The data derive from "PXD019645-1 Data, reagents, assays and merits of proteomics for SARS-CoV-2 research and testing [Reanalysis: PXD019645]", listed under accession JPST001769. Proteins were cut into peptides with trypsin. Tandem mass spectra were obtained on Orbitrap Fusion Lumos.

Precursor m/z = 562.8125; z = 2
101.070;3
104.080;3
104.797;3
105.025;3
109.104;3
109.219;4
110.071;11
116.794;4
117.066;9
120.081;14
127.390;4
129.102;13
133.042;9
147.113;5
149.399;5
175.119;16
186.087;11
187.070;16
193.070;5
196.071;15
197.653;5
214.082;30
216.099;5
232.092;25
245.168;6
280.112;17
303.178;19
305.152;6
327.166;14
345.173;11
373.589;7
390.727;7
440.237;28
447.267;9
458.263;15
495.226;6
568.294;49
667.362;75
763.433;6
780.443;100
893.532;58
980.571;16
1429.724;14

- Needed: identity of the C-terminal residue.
  R, that is, arginine.

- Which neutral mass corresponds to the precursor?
  Multiplying (m/z − 1.00728) by 2 gives a neutral mass of 1123.610 Da.

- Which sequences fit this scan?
  KDTLVQHQR (very high)

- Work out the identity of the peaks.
  101.070 Q immonium, 110.071 H immonium, 175.119 y1, 303.178 y2, 327.166 b3-H2O, 345.173 b3, 390.727 y6^2+, 440.237 y3, 458.263 b4, 568.294 y4, 667.362 y5, 780.443 y6